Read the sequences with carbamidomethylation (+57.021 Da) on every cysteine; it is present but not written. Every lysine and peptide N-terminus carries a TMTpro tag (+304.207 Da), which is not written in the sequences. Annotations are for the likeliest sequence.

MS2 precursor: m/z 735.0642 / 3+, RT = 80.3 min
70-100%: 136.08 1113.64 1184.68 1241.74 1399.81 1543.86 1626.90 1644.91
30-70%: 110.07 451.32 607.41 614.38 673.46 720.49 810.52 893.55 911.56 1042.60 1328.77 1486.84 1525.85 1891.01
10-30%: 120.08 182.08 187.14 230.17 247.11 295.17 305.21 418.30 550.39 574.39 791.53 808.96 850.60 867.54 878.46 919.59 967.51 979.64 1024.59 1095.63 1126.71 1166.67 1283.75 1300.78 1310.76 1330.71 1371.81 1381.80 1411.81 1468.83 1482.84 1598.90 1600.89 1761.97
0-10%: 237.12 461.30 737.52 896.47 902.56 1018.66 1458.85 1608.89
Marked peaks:
182.08 → y(1)+ +Y
295.17 → y(2)+ +L
737.52 → b(1)+ +K
850.60 → b(2)+ +I
979.64 → b(3)+ +E
1126.71 → b(4)+ +F
1241.74 → b(5)+ +D
1328.77 → b(6)+ +S
1399.81 → b(7)+ +A
1486.84 → b(8)+ +S
1543.86 → b(9)+ +G
1644.91 → b(10)+ +T
1310.76 → b(6)-H2O+
1381.80 → b(7)-H2O+
1468.83 → b(8)-H2O+
1525.85 → b(9)-H2O+
1626.90 → b(10)-H2O+
1891.01 → b(12)-H2O+
1300.78 → a(6)+
1371.81 → a(7)+
1458.85 → a(8)+
120.08 → immonium F
136.08 → immonium Y
305.21 → whole tag
Proposed peptide: KIEFDSASGTYTLY 99%
PTMs: only the fixed ones; Monoisotopic mass: 2202.1705 Da; Precursor error: +0.1 ppm; Matched intensity: 46%; Bonds covered: 12 of 13; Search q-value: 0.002; Stretches of unproven order: Y11-T12

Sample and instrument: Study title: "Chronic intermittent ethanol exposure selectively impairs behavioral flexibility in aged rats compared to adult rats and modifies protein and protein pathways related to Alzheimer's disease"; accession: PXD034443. Sample from Rattus norvegicus. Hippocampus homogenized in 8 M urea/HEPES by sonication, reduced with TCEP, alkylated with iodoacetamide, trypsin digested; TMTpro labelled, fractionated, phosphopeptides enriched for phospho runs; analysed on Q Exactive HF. Sample details: material: hippocampus; time: aged (70 weeks old at start); tmt mix: ethanol gavage and water gavage rats; fraction: 6. Proteolysis: trypsin. What were the spectra measured on? Q Exactive HF.